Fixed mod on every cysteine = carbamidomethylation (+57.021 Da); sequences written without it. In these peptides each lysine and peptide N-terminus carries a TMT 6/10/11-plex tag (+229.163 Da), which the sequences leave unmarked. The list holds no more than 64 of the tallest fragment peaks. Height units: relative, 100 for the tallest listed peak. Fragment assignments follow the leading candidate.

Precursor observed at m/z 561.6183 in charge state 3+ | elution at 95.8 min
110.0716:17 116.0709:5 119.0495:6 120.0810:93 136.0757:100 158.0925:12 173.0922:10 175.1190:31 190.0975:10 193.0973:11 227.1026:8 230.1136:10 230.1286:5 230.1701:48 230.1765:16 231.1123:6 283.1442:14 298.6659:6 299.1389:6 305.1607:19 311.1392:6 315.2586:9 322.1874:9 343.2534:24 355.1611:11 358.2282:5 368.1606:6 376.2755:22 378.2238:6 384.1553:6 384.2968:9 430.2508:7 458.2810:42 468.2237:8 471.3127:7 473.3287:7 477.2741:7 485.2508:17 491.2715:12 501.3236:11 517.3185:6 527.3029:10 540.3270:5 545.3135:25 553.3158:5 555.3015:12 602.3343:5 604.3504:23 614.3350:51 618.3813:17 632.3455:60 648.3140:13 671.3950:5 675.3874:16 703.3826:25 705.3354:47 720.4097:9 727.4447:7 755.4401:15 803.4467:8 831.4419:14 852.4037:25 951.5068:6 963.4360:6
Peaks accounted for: F immonium 120.08, Y immonium 136.08, y1-NH3 158.09, y1 175.12, cleaved tag 230.17, int. YF-CO 283.14, y2-NH3 305.16, int. YF 311.14, a1 315.26, y2 322.19, b1 343.25, int. FGY 368.16, int. GYY 384.16, b2 458.28, y3-NH3 468.22, y3 485.25, a3 517.32, b3-H2O 527.30, b3 545.31, a4 604.35, b4-H2O 614.34, b4 632.35, y4 648.31, a5 675.39, b5 703.38, y5 705.34, a6 803.45, b6 831.44, y6 852.40, y7-NH3 963.44
Top hit: LDSSAQFGYYFR
ID confidence: 99%
Other candidates: -
Mods: only the fixed ones
Theoretical neutral mass: 1681.8303 Da
Mass error: +1.6 ppm
Organism: Homo sapiens
Measured neutral mass: 1681.833 Da
Residues the ladder does not order: none

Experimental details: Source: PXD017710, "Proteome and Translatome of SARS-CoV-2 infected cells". Biological source: Homo sapiens. Methanol/chloroform precipitation, urea lysis, LysC/trypsin digestion, C18 SepPak desalting, TMT labelling, pooling, high-pH reversed-phase fractionation (8 fractions); Q Exactive HF. Sample conditions: run type: fraction series; material: cells; fraction: 5. The proteins underwent trypsin digestion. MS2 spectra: HCD, acquired on Q Exactive HF.